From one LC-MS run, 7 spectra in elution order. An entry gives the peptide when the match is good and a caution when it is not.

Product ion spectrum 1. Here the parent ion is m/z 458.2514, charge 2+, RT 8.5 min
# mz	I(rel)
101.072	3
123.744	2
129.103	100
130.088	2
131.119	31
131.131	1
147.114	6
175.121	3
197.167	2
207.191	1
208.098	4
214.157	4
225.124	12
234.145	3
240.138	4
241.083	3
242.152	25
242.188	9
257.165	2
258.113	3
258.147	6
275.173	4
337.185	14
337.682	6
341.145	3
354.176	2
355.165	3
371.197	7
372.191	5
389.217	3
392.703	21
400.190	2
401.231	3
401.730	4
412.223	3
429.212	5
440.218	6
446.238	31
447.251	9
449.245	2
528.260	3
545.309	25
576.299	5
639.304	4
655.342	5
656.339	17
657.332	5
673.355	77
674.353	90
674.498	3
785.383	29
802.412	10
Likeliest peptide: LQEVGNQK, probability 99%
Formula: C38H66N12O14
Explained intensity: 67%
Bond coverage: 7 of 7
What each peak is:
- 101.072: immonium Q
- 129.103: y1-H2O
- 130.088: y1-NH3
- 147.114: y1
- 214.157: a2
- 225.124: b2-NH3
- 242.152: b2
- 257.165: y2-H2O
- 258.113: QE internal
- 258.147: y2-NH3
- 275.173: y2
- 337.682: y6^2
- 371.197: b3
- 372.191: y3-NH3
- 389.217: y3
- 392.703: y7-H2O^2
- 429.212: y4-NH3
- 446.238: y4
- 449.245: precursor-H2O^2
- 545.309: y5
- 656.339: y6-H2O
- 657.332: y6-NH3
- 674.353: y6
- 785.383: y7-NH3
- 802.412: y7

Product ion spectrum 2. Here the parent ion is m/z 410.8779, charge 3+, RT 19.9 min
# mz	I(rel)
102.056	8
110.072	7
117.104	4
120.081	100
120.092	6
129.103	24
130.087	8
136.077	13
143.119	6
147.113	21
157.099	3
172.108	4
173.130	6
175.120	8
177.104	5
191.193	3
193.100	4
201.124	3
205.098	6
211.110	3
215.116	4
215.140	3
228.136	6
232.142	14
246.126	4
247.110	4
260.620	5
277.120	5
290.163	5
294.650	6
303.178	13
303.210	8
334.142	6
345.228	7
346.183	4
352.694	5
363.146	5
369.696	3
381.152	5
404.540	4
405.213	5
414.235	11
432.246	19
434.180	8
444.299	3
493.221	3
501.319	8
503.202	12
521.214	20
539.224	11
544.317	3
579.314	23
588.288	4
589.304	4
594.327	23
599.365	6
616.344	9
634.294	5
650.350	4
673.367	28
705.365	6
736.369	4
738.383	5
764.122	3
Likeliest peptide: ENHASIFEGVK, probability 98%
Formula: C54H83N15O18
Explained intensity: 52%
Bond coverage: 6 of 10
What each peak is:
- 102.056: a1
- 110.072: immonium H
- 120.081: immonium F
- 129.103: y1-H2O
- 130.087: y1-NH3
- 147.113: y1
- 157.099: GV internal
- 173.130: SI-CO internal
- 201.124: SI internal
- 277.120: FE internal
- 290.163: y5^2
- 334.142: FEG internal
- 363.146: b3-H2O
- 381.152: b3
- 414.235: y4-H2O
- 432.246: y4
- 434.180: b4-H2O
- 493.221: b9^2
- 521.214: b5-H2O
- 539.224: b5
- 579.314: y5
- 634.294: b6-H2O
Another precursor seems to contribute: FGDGVGLR (2+, m/z 410.72): y1 175.120, b2 205.098, y3 345.228, y5 501.319, y6 616.344, y7 673.367

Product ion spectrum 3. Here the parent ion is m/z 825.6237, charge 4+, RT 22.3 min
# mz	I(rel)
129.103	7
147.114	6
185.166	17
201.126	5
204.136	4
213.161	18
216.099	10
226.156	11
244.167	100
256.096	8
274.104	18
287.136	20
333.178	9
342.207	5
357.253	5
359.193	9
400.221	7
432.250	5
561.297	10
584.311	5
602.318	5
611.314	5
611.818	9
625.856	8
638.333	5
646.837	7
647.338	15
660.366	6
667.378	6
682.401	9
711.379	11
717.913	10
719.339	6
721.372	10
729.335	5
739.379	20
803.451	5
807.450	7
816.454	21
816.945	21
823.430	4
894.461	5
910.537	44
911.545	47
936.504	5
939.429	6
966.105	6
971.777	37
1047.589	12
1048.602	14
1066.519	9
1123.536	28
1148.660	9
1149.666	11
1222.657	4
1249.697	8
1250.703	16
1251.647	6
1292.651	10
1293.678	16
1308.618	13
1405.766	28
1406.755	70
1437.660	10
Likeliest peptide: no peptide assigned

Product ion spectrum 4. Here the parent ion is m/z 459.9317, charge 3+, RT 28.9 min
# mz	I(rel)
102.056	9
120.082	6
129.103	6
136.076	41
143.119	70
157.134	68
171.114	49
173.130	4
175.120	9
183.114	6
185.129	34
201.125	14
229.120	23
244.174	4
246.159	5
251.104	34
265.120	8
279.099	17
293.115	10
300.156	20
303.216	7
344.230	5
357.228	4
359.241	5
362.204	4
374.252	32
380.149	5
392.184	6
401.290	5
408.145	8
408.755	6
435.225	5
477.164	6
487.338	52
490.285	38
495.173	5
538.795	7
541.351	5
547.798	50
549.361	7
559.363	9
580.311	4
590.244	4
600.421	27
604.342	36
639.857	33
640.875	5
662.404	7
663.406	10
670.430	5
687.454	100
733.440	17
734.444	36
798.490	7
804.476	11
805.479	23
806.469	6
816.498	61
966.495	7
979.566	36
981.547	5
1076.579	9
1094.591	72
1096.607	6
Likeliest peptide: unassigned

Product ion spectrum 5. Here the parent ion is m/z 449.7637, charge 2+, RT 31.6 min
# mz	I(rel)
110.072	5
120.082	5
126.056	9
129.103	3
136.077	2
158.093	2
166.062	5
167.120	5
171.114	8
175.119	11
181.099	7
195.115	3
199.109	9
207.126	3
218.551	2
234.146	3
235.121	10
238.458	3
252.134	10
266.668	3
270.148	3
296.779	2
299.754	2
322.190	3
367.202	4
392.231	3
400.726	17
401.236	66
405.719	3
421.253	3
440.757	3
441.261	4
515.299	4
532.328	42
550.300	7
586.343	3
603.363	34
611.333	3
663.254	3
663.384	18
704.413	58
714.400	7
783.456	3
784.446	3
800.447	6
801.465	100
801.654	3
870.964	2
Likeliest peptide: [-17.0265]-QIAALPFR, probability 50%
What each peak is:
- 120.082: immonium F
- 158.093: y1-NH3
- 175.119: y1
- 266.668: y4^2
- 322.190: y2
- 367.202: b4
- 440.757: precursor-H2O^2
- 515.299: y4-NH3
- 532.328: y4
- 586.343: y5-NH3
- 603.363: y5

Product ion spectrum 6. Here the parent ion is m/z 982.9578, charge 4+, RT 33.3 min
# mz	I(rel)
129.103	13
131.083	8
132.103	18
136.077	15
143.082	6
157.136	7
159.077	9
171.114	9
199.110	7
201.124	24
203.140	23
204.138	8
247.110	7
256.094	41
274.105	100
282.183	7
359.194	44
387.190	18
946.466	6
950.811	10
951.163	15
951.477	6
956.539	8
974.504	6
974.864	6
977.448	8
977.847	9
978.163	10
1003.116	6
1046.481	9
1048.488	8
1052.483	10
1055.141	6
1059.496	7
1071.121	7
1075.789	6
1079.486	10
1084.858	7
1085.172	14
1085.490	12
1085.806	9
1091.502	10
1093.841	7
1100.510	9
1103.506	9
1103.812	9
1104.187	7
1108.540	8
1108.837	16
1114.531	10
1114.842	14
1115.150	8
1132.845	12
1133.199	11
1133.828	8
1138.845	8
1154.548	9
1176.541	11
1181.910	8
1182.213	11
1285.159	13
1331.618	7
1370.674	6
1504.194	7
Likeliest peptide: unknown

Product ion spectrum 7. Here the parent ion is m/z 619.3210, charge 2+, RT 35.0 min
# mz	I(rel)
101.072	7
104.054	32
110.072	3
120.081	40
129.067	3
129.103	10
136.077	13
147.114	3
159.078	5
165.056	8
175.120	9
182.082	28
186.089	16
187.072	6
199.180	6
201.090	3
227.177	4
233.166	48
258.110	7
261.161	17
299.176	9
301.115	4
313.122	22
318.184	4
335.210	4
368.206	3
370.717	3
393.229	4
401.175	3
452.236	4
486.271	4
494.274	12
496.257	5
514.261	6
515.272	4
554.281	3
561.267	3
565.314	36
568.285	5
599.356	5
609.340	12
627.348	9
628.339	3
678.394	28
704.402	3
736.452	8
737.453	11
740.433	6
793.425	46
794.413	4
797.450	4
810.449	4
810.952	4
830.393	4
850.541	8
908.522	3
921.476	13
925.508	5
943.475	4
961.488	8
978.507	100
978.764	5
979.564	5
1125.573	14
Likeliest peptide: no reliable match

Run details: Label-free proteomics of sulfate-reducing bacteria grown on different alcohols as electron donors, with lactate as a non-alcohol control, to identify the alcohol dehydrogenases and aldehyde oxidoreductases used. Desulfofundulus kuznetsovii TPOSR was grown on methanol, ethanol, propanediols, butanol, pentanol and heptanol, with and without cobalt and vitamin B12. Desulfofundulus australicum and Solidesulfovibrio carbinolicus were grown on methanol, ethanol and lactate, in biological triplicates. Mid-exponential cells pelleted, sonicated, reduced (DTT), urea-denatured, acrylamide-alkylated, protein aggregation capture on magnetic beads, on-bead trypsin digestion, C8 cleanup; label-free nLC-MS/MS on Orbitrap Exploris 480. Experimental condition: material: cells; genotype: wild type; treatment: electron donor: methanol; dose: 20 mM; medium: sulfate basal medium with cobalt and vitamin B12; time: mid-exponential phase. The proteins were cleaved with trypsin. Acquisition details: instrument Orbitrap Exploris 480, fragmentation HCD.